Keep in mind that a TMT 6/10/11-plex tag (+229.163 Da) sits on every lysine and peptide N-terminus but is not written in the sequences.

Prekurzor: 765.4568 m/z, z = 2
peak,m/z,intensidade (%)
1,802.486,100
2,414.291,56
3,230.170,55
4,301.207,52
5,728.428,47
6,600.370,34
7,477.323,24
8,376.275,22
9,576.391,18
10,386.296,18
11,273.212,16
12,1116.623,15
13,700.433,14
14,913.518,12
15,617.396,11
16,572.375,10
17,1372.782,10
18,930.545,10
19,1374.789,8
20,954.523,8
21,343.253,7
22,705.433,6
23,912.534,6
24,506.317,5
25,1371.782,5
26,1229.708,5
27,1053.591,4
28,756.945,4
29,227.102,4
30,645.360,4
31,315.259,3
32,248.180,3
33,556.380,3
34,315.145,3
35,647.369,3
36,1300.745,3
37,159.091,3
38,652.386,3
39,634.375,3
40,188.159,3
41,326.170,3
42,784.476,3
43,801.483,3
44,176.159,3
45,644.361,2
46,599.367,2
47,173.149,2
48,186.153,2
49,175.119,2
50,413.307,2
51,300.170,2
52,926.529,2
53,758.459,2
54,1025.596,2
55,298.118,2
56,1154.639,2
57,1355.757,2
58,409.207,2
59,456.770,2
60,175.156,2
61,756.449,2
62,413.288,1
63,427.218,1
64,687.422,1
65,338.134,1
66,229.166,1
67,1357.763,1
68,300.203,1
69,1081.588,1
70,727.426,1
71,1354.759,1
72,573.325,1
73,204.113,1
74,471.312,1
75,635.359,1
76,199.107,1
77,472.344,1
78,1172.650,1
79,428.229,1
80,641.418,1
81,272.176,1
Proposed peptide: AIWQPEVTK 0.99
Modifications: only the fixed ones
Error: -1.9 ppm
Bonds covered: 8 of 8
Protein match: Methionine--tRNA ligase, cytoplasmic (MetRS, A1ZBE9)
Location: 850-858
Neutral mass: 1528.899 Da
Annotation: 159.09 -> immonium W, 199.11 -> internal PE-CO, 227.10 -> internal PE, 230.17 -> intact tag, 272.18 -> internal IW-CO, 273.21 -> a1, 300.17 -> internal IW, 301.21 -> b1, 315.15 -> internal WQ, 326.17 -> internal PEV, 376.28 -> y1, 386.30 -> a2, 414.29 -> b2, 427.22 -> internal PEVT, 428.23 -> internal IWQ, 456.77 -> y6-H2O²⁺, 477.32 -> y2, 572.38 -> a3, 576.39 -> y3, 600.37 -> b3, 687.42 -> y4-H2O, 700.43 -> a4, 705.43 -> y4, 728.43 -> b4, 756.45 -> precursor-H2O²⁺, 756.95 -> precursor-NH3²⁺, 784.48 -> y5-H2O, 802.49 -> y5, 912.53 -> y6-H2O, 913.52 -> y6-NH3, 926.53 -> a6, 930.55 -> y6, 954.52 -> b6, 1025.60 -> a7, 1053.59 -> b7, 1116.62 -> y7, 1154.64 -> b8, 1229.71 -> y8

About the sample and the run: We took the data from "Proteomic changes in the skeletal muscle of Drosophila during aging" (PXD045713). The sample under study is from Drosophila melanogaster. Conditions of this sample: run type: fraction series; strain: w1118; material: thorax (skeletal muscle), male; mixed conditions: age 1 week and 8 weeks; fraction: 1. Enzyme: trypsin. Which instrument and fragmentation? Orbitrap Fusion and HCD.